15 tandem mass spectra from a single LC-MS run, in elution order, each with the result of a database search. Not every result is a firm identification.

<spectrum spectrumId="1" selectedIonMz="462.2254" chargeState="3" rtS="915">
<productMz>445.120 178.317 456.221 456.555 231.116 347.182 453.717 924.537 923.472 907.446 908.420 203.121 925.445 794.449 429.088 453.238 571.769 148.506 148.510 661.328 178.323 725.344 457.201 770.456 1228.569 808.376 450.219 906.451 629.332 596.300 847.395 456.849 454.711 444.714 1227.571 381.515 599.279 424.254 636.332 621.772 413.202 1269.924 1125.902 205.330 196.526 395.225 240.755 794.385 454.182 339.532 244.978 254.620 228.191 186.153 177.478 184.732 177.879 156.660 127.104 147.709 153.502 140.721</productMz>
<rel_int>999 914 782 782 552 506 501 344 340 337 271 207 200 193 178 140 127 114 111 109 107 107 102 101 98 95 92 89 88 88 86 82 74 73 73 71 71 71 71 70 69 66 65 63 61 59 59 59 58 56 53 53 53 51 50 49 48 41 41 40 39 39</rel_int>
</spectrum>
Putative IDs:
1) ELGWASEGDKHR | medium, 75%
Ions assigned: 381.515 [y(10)+++], 424.254 [z(3)], 450.219 [y(8)++], 456.221 [parent-H2O+++], 456.555 [parent-H2O+++ isotope], 571.769 [y(10)++], 596.300 [z(5)], 661.328 [c(6)], 725.344 [z(6)], 847.395 [c(8)], 1227.571 [c(11)], 1228.569 [c(11) isotope]

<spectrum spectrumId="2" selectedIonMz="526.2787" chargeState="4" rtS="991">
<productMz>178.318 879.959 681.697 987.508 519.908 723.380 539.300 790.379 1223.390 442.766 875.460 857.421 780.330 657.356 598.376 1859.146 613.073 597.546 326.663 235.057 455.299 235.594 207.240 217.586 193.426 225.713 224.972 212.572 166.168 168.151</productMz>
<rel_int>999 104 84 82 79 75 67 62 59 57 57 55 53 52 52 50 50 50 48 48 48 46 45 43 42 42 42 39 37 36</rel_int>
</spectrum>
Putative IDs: unassigned

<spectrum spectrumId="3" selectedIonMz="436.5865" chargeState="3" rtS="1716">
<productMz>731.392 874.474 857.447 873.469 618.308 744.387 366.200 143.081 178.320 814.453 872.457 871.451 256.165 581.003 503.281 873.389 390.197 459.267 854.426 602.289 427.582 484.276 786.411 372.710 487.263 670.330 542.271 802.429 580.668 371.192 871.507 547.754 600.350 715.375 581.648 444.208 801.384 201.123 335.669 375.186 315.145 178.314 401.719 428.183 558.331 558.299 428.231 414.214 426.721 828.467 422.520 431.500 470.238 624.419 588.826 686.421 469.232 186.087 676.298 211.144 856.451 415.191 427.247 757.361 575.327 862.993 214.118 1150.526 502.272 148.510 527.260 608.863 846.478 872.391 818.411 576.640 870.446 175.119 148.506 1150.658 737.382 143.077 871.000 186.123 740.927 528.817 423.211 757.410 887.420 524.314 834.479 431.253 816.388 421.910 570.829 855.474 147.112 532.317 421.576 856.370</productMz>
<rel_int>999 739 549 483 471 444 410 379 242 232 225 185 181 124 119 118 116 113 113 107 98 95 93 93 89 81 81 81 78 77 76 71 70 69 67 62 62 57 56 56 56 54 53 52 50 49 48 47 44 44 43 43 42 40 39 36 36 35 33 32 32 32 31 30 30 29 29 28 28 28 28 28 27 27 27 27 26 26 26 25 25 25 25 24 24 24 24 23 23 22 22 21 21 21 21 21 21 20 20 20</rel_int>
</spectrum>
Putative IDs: not identified
A peptide near this m/z would explain some peaks: AAIDLGADK/2 at m/z 437.24, with 143.081 [b(2)], 147.112 [y(1)], 256.165 [b(3)], 371.192 [b(4)], 390.197 [y(4)], 484.276 [b(5)], 503.281 [y(5)], 618.308 [y(6)], 731.392 [y(7)], 802.429 [y(8)]

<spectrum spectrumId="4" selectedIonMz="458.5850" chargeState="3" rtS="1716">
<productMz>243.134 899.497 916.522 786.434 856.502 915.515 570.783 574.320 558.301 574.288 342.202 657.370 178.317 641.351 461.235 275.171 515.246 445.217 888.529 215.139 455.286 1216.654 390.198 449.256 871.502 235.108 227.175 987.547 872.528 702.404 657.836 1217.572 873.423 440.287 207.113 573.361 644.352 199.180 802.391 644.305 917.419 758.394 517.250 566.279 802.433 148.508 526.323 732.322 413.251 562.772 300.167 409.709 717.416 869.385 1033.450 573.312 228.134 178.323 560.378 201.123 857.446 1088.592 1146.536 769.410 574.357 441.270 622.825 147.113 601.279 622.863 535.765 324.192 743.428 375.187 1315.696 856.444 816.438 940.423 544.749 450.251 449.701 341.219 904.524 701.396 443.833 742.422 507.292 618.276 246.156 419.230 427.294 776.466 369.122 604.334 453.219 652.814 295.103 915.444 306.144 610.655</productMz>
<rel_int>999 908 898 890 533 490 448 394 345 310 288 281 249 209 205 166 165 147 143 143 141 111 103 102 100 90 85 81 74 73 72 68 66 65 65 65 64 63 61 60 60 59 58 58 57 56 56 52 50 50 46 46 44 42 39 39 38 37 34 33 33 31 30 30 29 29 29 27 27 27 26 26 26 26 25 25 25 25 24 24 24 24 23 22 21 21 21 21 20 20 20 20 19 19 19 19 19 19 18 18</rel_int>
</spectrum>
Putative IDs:
1) LILTDERETQR | fairly high, 85%
Ions assigned: 199.180 [a(2)], 227.175 [b(2)], 409.709 [y(6)++], 517.250 [z(4)], 566.279 [z(9)++], 573.361 [c(5)], 574.288 [y(9)++], 622.825 [z(10)++], 701.396 [c(6)-H], 702.404 [c(6)], 802.391 [z(6)], 917.419 [z(7)], 987.547 [c(8)], 1088.592 [c(9)], 1216.654 [c(10)]
Probably mixed in: LEVLADQK/2 at m/z 458.26, with 147.113 [y(1)], 243.134 [b(2)], 275.171 [y(2)], 342.202 [b(3)], 390.198 [y(3)], 455.286 [b(4)], 461.235 [y(4)], 526.323 [b(5)], 574.320 [y(5)], 641.351 [b(6)], 769.410 [b(7)], 802.433 [y(7)]

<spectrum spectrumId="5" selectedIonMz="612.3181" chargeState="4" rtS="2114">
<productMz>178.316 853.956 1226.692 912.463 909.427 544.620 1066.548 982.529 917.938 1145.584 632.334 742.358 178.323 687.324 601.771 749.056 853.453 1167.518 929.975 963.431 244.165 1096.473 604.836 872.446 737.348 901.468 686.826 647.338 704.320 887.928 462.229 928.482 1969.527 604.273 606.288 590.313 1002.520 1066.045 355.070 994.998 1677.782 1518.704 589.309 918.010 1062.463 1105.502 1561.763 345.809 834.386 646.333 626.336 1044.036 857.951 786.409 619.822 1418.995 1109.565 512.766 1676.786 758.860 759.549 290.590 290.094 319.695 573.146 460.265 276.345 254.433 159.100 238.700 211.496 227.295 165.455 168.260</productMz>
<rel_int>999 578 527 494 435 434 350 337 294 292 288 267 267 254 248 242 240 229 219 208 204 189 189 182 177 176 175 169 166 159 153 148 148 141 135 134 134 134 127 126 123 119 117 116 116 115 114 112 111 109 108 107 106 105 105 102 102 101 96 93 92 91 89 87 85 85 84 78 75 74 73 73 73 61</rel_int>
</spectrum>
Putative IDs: no reliable match

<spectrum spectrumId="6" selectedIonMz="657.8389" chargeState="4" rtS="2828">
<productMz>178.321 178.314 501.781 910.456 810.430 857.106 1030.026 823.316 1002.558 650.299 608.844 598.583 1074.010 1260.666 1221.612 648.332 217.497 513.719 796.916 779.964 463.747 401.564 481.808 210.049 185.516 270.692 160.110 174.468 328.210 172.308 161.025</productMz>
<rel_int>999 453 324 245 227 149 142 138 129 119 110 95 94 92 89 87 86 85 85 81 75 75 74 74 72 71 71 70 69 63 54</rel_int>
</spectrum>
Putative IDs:
1) RPGRNPDLPPVMTGSHIDTQPTGGK | fairly high, 90%
Ions assigned: 328.210 [c(3)], 608.844 [c(11)++], 796.916 [c(15)++], 810.430 [c(7)], 910.456 [z(18)++], 1030.026 [c(19)++], 1221.612 [c(23)++]

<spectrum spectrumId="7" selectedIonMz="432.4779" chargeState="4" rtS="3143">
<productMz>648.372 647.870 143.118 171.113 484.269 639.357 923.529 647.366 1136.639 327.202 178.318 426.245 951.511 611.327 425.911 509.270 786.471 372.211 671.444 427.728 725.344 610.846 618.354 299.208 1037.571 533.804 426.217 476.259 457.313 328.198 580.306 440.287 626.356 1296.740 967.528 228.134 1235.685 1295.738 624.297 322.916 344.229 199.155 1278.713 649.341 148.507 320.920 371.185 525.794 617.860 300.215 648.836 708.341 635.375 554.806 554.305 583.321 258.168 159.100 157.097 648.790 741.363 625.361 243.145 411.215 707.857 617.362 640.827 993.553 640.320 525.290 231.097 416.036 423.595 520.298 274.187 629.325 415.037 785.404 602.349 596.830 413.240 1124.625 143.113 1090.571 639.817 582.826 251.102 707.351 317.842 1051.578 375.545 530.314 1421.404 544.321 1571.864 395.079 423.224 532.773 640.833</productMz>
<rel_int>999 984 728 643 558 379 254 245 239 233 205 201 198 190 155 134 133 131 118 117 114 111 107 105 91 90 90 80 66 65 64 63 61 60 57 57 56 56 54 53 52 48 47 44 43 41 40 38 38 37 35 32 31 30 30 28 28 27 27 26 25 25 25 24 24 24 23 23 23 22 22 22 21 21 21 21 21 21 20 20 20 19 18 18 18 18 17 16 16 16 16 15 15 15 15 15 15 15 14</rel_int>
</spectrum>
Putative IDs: none found
A peptide near this m/z would explain some peaks: GIGVLITDHNVR/3 at m/z 431.91, with 171.113 [b(2)], 228.134 [b(3)], 274.187 [y(2)], 327.202 [b(4)], 440.287 [b(5)], 525.290 [y(4)], 640.320 [y(5)], 741.363 [y(6)], 967.528 [y(8)]

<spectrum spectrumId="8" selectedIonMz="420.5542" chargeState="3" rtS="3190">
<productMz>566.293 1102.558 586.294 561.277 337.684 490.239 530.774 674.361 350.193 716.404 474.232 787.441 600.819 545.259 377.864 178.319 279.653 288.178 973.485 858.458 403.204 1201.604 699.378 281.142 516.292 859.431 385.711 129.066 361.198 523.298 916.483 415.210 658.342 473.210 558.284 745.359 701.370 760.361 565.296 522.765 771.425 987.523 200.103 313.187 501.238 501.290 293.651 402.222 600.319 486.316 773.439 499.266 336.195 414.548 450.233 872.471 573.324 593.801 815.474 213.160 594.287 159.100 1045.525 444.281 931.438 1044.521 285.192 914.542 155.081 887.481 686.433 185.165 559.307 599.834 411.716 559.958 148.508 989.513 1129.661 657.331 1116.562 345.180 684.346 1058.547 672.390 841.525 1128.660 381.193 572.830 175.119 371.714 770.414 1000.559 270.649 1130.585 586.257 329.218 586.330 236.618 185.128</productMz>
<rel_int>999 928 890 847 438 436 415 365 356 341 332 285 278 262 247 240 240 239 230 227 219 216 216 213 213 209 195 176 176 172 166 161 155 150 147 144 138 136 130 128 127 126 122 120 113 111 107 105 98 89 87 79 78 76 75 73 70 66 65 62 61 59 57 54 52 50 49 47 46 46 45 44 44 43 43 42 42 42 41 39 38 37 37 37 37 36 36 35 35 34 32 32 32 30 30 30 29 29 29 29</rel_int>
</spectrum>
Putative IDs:
1) NRDSILAEWR | high, 98%
Ions assigned: 159.100 [z(1)], 175.119 [y(1)], 185.128 [internal LA], 236.618 [y(3)-H2O++], 281.142 [y(4)++], 288.178 [c(2)], 293.651 [b(5)++], 337.684 [y(5)++], 345.180 [z(2)], 350.193 [b(6)++], 361.198 [y(2)], 385.711 [b(7)++], 403.204 [c(3)], 414.548 [parent-H2O+++], 450.233 [b(8)++], 473.210 [b(4)], 490.239 [y(3)], 545.259 [z(4)], 561.277 [y(4)], 565.296 [z(9)++], 586.294 [b(5)], 657.331 [y(5)-NH3], 658.342 [z(5)], 674.361 [y(5)], 699.378 [b(6)], 716.404 [c(6)], 770.414 [b(7)], 771.425 [z(6)], 787.441 [y(6)], 858.458 [z(7)], 916.483 [c(8)], 973.485 [z(8)], 989.513 [y(8)], 1102.558 [c(9)]

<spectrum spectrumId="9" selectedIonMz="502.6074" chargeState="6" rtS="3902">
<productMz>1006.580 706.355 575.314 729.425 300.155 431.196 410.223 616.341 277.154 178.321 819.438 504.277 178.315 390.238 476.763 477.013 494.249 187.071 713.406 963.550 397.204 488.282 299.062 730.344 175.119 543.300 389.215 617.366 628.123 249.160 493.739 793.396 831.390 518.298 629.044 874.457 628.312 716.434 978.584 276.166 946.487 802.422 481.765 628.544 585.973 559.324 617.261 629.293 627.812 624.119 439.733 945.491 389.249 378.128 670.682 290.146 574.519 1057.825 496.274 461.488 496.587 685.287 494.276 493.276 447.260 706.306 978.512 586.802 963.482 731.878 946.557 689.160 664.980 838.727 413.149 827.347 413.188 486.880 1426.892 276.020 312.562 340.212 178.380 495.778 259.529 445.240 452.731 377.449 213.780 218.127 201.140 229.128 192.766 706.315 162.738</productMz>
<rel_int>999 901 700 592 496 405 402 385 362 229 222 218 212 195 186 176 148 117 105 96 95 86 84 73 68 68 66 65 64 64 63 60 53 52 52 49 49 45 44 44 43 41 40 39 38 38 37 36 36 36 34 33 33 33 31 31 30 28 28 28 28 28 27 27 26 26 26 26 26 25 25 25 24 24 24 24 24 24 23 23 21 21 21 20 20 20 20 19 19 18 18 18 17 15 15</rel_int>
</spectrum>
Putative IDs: unassigned

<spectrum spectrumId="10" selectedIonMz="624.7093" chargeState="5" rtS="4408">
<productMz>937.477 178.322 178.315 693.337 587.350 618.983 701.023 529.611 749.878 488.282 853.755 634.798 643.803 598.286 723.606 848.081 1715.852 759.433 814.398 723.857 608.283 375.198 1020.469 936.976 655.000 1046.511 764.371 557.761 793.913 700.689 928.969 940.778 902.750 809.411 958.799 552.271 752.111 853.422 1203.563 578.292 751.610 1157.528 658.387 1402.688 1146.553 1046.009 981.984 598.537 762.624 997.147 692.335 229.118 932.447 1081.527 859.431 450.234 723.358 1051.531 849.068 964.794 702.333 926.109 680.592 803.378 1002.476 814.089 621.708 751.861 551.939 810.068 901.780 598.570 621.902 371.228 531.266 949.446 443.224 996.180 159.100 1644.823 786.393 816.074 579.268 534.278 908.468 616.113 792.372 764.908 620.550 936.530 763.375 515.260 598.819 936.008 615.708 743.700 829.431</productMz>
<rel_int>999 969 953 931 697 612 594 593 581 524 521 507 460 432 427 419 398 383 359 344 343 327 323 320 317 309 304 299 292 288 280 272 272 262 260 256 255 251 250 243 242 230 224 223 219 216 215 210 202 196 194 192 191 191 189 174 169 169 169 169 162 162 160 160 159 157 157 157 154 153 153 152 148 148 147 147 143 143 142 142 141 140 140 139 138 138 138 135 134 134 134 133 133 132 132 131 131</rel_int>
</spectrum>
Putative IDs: no confident match

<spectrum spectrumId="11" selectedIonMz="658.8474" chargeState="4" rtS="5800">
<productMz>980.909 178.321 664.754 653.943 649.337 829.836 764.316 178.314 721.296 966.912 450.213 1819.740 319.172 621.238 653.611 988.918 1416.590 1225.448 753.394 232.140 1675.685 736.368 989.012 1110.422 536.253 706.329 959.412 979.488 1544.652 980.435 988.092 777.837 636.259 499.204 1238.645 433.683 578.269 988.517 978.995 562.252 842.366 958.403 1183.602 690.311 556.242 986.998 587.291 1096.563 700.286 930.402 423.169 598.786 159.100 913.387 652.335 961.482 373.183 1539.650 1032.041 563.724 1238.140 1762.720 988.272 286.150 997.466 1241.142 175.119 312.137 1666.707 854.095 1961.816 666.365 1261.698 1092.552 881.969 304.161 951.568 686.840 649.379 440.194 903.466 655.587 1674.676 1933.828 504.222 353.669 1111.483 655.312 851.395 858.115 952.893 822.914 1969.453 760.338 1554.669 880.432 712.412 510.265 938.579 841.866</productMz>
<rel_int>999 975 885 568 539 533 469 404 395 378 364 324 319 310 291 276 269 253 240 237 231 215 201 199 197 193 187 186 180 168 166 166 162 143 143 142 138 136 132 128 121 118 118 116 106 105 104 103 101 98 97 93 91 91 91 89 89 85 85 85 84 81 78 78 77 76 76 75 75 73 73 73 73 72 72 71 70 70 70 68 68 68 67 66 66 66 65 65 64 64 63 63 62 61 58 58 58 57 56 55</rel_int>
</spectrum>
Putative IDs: unassigned

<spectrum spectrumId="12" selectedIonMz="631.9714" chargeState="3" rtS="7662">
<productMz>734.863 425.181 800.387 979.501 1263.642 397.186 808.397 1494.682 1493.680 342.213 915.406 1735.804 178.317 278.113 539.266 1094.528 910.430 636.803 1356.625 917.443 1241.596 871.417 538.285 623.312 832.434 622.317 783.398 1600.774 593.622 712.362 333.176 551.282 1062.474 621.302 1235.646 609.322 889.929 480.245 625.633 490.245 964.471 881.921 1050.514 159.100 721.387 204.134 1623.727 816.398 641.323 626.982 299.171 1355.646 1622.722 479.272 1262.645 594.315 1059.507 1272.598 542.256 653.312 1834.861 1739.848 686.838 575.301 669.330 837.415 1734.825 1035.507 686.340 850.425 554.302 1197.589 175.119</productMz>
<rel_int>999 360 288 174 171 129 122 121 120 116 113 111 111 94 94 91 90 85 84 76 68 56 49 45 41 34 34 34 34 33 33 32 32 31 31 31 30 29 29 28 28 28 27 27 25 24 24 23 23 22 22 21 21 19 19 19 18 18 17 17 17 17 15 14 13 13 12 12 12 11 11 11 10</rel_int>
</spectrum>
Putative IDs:
1) GGYFPVPPFDFDHEIR selected as M+1 | fairly high, 90%
Ions assigned: 159.100 [z(1)], 175.119 [y(1)], 278.113 [b(3)], 397.186 [a(4)], 425.181 [b(4)], 538.285 [z(4)], 539.266 [y(13)+++], 554.302 [y(4)], 593.622 [y(14)+++], 621.302 [b(6)], 625.633 [parent-H2O+++], 636.803 [y(10)++], 653.312 [z(5)], 669.330 [y(5)], 686.340 [y(11)++], 686.838 [y(11)++ isotope], 734.863 [y(12)++], 800.387 [z(6)], 808.397 [y(13)++], 816.398 [y(6)], 832.434 [c(8)], 881.921 [z(14)++], 889.929 [y(14)++], 910.430 [z(15)++], 915.406 [z(7)], 979.501 [c(9)], 1062.474 [z(8)], 1094.528 [c(10)], 1241.596 [c(11)], 1272.598 [y(10)], 1355.646 [z(11)], 1356.625 [c(12)], 1493.680 [c(13)], 1494.682 [c(13) isotope], 1600.774 [z(13)+H], 1622.722 [c(14)], 1623.727 [c(14) isotope], 1735.804 [c(15)]

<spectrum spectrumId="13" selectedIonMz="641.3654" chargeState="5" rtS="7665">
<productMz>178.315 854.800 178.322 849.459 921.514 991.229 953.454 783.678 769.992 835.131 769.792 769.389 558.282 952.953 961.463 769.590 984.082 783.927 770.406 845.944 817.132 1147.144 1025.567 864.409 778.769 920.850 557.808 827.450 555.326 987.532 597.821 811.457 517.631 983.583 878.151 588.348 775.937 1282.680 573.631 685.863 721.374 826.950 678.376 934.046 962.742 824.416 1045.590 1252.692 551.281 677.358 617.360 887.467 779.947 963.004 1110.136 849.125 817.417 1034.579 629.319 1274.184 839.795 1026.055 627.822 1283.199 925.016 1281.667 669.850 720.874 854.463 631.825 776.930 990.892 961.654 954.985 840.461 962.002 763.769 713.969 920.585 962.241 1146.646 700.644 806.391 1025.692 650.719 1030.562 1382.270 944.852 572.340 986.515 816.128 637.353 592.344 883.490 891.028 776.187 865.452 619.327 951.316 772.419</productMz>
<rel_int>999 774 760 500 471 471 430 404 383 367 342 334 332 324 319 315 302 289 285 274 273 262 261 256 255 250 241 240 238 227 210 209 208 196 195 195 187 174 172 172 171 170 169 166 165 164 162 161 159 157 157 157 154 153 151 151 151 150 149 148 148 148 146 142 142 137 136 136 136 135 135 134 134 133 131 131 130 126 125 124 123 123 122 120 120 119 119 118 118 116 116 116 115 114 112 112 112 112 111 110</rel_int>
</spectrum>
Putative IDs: no peptide assigned

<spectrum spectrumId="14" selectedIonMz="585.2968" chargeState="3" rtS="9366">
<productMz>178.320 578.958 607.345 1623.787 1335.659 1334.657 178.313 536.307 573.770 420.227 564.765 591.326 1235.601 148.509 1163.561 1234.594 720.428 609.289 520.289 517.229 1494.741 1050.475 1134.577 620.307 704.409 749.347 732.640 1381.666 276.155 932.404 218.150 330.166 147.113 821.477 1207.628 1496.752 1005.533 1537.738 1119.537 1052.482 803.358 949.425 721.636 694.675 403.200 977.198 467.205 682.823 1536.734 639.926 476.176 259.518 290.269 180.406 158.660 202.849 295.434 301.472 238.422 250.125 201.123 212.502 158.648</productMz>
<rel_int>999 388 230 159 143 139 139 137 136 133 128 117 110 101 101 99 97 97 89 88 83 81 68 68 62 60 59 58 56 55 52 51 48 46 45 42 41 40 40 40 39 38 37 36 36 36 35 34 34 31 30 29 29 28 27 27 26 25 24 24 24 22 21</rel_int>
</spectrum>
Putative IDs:
1) ISMAEAEAETIAFLEK selected as M+1 | fairly high, 90%
Ions assigned: 147.113 [y(1)], 201.123 [b(2)], 218.150 [c(2)], 276.155 [y(2)], 403.200 [b(4)], 420.227 [c(4)], 520.289 [z(4)], 536.307 [y(4)], 578.958 [parent-H2O+++], 591.326 [z(5)], 607.345 [y(5)], 620.307 [c(6)], 704.409 [z(6)], 720.428 [y(6)], 749.347 [c(7)], 803.358 [b(8)], 821.477 [y(7)], 932.404 [b(9)], 949.425 [c(9)], 1005.533 [z(9)], 1050.475 [c(10)], 1134.577 [z(10)], 1163.561 [c(11)], 1234.594 [c(12)], 1235.601 [c(12) isotope], 1334.657 [z(12)], 1335.659 [z(12)+H], 1381.666 [c(13)], 1494.741 [c(14)], 1536.734 [z(14)], 1537.738 [z(14)+H], 1623.787 [c(15)]

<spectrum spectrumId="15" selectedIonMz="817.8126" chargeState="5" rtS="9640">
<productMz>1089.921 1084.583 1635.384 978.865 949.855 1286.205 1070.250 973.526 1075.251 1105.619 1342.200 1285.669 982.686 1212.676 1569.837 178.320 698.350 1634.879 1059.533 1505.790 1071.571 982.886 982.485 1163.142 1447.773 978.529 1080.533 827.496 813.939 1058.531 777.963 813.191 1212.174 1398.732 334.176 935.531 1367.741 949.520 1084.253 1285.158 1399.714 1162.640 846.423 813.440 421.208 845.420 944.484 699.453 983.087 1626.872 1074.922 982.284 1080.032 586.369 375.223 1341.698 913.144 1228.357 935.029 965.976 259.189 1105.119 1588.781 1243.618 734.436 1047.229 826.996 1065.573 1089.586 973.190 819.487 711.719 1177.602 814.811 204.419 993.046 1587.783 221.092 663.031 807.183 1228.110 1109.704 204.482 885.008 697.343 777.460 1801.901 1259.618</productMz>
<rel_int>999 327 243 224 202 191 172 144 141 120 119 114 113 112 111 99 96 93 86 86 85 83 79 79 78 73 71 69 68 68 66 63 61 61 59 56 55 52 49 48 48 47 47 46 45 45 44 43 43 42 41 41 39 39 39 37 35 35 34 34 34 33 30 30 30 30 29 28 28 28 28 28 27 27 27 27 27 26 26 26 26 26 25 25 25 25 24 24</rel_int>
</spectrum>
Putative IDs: not identified

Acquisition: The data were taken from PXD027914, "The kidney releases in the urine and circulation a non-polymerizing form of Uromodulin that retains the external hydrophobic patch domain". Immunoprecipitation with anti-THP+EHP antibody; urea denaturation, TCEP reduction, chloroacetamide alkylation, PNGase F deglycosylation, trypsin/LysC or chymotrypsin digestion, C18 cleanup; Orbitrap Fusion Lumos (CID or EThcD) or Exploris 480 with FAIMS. Sample conditions: organism: Homo sapiens; method: Orbitrap Fusion Lumos, trypsin digest, EThcD. Proteins were subjected to digestion with trypsin. Fragmentation by EThcD.